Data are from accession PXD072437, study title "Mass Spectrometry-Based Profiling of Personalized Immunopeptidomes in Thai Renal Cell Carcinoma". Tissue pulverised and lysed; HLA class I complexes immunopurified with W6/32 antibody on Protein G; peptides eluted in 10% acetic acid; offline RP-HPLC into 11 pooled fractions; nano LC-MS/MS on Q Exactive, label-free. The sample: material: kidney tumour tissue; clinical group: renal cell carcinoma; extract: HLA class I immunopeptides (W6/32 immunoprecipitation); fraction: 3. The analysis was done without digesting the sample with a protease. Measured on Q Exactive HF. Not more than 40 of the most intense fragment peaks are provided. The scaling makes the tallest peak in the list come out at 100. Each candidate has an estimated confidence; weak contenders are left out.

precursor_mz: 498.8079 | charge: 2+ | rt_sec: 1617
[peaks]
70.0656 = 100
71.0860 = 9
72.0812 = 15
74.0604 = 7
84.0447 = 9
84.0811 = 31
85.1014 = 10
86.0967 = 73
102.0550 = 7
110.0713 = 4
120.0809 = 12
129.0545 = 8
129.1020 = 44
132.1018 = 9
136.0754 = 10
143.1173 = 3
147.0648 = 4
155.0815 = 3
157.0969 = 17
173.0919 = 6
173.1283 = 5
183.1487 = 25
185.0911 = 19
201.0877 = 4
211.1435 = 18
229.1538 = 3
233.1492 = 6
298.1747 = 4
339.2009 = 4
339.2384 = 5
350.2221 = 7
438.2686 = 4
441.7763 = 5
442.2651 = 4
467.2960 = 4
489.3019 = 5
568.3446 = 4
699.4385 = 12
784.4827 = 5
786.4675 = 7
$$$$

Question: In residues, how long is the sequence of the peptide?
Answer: The peptide has 9 residues.

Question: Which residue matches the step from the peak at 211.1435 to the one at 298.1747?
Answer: Delta = 87.0312; match: serine (S) (residue mass 87.0320).

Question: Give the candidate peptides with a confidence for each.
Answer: LPSPLKQTI, probability 0.99

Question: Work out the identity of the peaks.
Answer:
- Imm-P, 70.0656
- Imm-T, 74.0604
- Imm-Q-NH3, 84.0447
- Imm-K-NH3, 84.0811
- Imm-L/I, 86.0967
- y1, 132.1018
- PS-CO internal, 157.0969
- a2, 183.1487
- PS internal, 185.0911
- b2, 211.1435
- y2, 233.1492
- b3, 298.1747
- PLK internal, 339.2384
- y6^2+, 350.2221
- y8^2+, 442.2651
- PLKQ internal, 467.2960
- y4, 489.3019
- PLKQT internal, 568.3446
- y6, 699.4385
- y7, 786.4675

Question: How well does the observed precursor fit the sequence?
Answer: Calculation gives m/z 498.8080, hence an error of -0.3 ppm.

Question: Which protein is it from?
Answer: Immunoglobulin heavy constant mu (IGHM, P01871), residues 310 to 318; the same sequence is also encoded elsewhere (other genes: 1).

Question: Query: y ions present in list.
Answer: y1, y2, y4, y6, y7 and y8.

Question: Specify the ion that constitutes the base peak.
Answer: For m/z 70.0656, the assignment is Imm-P: the immonium ion of proline.